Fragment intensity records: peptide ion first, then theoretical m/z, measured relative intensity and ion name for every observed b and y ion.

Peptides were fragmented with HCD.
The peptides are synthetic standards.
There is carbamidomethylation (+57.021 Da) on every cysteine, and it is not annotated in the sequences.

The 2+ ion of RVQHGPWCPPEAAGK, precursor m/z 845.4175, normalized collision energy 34
147.113 / 10 (y1)
204.134 / 31 (y2)
275.171 / 14 (y3)
346.208 / 10 (y4)
384.235 / 11 (b3)
511.243 / 21 (b8^2)
521.294 / 9 (b4)
572.304 / 13 (y6)
578.316 / 21 (b5)
669.357 / 100 (y7)
672.817 / 12 (b11^2)
708.336 / 8 (b12^2)
829.387 / 8 (y8)
861.448 / 24 (b7)
1021.478 / 46 (b8)
1344.627 / 9 (b11)

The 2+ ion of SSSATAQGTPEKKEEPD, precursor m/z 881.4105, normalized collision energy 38
134.045 / 8 (y1)
175.071 / 11 (b2)
231.098 / 100 (y2)
262.103 / 12 (b3)
333.140 / 6 (b4)
434.188 / 9 (b5)
505.225 / 7 (b6)
617.278 / 18 (y5)
664.820 / 3 (y12^2)
690.305 / 4 (b8)
745.373 / 17 (y6)
971.468 / 31 (y8)
1129.537 / 11 (y10)
1328.633 / 7 (y12)
1531.724 / 7 (b15)

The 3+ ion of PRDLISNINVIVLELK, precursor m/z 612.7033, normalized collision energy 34
147.113 / 8 (y1)
241.640 / 1 (b4^2)
254.161 / 3 (b2)
260.197 / 22 (y2)
298.182 / 2 (b5^2)
341.698 / 4 (b6^2)
357.742 / 1 (y6^2)
369.188 / 5 (b3)
389.239 / 10 (y3)
398.719 / 13 (b7^2)
482.272 / 17 (b4)
502.324 / 27 (y4)
512.283 / 14 (b9^2)
561.817 / 9 (b10^2)
595.356 / 25 (b5)
601.392 / 49 (y5)
618.359 / 1 (b11^2)
667.893 / 1 (b12^2)
682.388 / 14 (b6)
714.476 / 59 (y6)
796.431 / 100 (b7)
813.544 / 20 (y7)
909.515 / 14 (b8)
927.587 / 34 (y8)
1023.558 / 18 (b9)
1040.671 / 3 (y9)
1122.627 / 5 (b10)

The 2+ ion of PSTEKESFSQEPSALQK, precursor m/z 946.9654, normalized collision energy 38
147.113 / 24 (y1)
185.092 / 52 (b2)
275.171 / 38 (y2)
286.140 / 30 (b3)
388.255 / 36 (y3)
415.182 / 39 (b4)
459.293 / 24 (y4)
543.277 / 20 (b5)
546.325 / 12 (y5)
625.780 / 9 (b11^2)
643.377 / 100 (y6)
672.320 / 19 (b6)
759.352 / 13 (b7)
906.420 / 12 (b8)
987.511 / 10 (y9)
1121.511 / 12 (b10)
1221.611 / 14 (y11)
1250.554 / 16 (b11)
1350.654 / 6 (y12)

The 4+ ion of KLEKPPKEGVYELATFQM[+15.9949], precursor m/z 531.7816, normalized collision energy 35
166.053 / 100 (y1)
242.186 / 8 (b2)
294.112 / 29 (y2)
298.692 / 1 (b5^2)
371.229 / 14 (b3)
411.266 / 1 (b7^2)
423.912 / 1 (b11^3)
441.180 / 13 (y3)
466.926 / 9 (b12^3)
475.787 / 3 (b8^2)
499.324 / 22 (b4)
504.298 / 3 (b9^2)
504.620 / 5 (b13^3)
528.299 / 2 (b14^3)
542.228 / 7 (y4)
553.832 / 14 (b10^2)
561.982 / 2 (b15^3)
613.265 / 5 (y5)
635.364 / 12 (b11^2)
693.429 / 1 (b6)
699.885 / 37 (b12^2)
726.349 / 2 (y6)
756.427 / 14 (b13^2)
791.946 / 8 (b14^2)
842.469 / 5 (b15^2)
950.567 / 1 (b8)
1106.657 / 2 (b10)

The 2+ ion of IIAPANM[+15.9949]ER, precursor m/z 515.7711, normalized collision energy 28
175.119 / 2 (y1)
227.175 / 72 (b2)
298.213 / 20 (b3)
304.162 / 1 (y2)
318.642 / 1 (y5^2)
367.169 / 100 (y6^2)
395.265 / 1 (b4)
402.687 / 67 (y7^2)
451.197 / 1 (y3)
459.229 / 1 (y8^2)
466.302 / 1 (b5)
565.240 / 6 (y4)
636.277 / 13 (y5)
733.330 / 92 (y6)
804.367 / 94 (y7)
917.451 / 7 (y8)